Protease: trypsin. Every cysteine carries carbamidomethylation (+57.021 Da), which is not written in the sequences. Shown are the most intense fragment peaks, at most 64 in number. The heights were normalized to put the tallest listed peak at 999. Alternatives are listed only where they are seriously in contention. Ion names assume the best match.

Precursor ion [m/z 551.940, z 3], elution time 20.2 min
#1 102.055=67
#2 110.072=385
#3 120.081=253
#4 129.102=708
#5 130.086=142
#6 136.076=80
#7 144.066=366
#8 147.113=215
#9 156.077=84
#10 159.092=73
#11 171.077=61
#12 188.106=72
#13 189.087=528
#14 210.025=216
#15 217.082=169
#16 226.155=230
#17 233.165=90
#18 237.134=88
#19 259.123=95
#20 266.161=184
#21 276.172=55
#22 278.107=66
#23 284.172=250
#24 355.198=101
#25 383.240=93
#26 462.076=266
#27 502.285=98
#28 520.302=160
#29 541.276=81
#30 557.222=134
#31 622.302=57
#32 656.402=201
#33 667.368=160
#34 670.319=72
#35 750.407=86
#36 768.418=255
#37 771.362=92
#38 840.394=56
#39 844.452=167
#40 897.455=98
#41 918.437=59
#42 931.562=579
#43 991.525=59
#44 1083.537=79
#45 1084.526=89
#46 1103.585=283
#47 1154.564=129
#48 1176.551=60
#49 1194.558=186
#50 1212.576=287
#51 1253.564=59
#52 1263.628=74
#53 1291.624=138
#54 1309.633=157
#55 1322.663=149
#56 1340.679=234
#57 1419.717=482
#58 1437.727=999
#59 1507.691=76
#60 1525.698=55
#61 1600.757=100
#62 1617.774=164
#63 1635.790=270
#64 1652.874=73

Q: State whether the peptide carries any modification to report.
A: Negative.

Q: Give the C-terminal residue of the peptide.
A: The residue is lysine (K).

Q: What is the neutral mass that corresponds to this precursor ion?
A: 1652.798 Da, found by subtracting 1.00728 from the m/z and multiplying the difference by 3.

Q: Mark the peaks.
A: 147.113 [y1], 284.172 [y2], 383.240 [y3], 520.302 [y4], 667.368 [y5], 768.418 [y6], 897.455 [y7], 1083.537 [y8], 1212.576 [y9], 1340.679 [y10], 1437.727 [y11], 217.082 [b2], 1507.691 [b12], 129.102 [y1-H2O], 130.086 [y1-NH3], 266.161 [y2-H2O], 750.407 [y6-H2O], 1322.663 [y10-H2O], 1419.717 [y11-H2O], 1253.564 [b10-H2O], 189.087 [a2], 226.155 [internal PK], 237.134 [internal HV], 355.198 [internal PKE], 541.276 [internal PKEW], 670.319 [internal PKEWE], 102.055 [imm(E)], 110.072 [imm(H)], 120.081 [imm(F)], 159.092 [imm(W)]

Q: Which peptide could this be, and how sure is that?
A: DTPKEWETFHVHK
Posterior probability: 99%
Alternatives: none

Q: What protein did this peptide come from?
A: Fascin subfamily protein (ACA1_234030, L8H129), residues 69 to 81 (shared; other genes: 1).